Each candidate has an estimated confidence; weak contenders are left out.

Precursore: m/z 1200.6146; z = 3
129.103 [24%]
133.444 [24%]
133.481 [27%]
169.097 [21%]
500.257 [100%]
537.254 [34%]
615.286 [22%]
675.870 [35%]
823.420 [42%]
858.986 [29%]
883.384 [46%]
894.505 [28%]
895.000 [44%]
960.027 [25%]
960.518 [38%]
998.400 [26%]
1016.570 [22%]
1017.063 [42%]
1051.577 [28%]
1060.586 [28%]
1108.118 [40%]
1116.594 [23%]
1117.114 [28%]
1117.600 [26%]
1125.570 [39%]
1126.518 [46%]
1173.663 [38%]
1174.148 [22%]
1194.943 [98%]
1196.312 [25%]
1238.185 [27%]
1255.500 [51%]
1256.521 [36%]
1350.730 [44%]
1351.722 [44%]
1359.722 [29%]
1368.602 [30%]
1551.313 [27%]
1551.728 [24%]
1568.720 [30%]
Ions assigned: 500.257 [y5], 1194.943 [parent-NH3+++], 1255.500 [y11], 883.384 [y8], 895.000 [b17++ isotope], 1351.722 [b12 isotope], 1350.730 [b12], 823.420 [b7], 1017.063 [b19++ isotope], 1108.118 [b21-NH3++], 1125.570 [y21++], 675.870 [b12++], 537.254 [b4], 1368.602 [y12], 1568.720 [y14], 858.986 [b16++], 894.505 [b17++], 1051.577 [b20-NH3++], 998.400 [y9], 960.027 [b18++], 1016.570 [b19++], 615.286 [y6]
Likeliest peptide: QRHDASKPLFGLPVGIAMLSLIEQDHMDGGPNR
How sure: 90%
Molecular formula: C156H251N47O47S2
Theoretical neutral mass: 3598.8137 Da
Cleavages seen: 13 of 32
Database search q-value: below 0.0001
From protein: GreA/GreB family elongation factor (Amuc_0531, B2UNZ9)
Taxon: Akkermansia muciniphila
Precursor neutral mass: 3598.822 Da
Order not fixed by the main ion series: Q1-D4, A5-K7, P8-L12, P13-I16, S20-L21, E23-Q24, H26-M27, G29-R33

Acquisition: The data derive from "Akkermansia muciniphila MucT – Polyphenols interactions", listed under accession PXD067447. Species sampled: Akkermansia muciniphila ATCC BAA-835. Conditions of this sample: strain: MucT (ATCC BAA-835); material: cells; medium: basal medium; treatment: vehicle control; time: 21 h. Cleavage enzyme: trypsin. Recorded with HCD fragmentation (instrument: Orbitrap Exploris 480).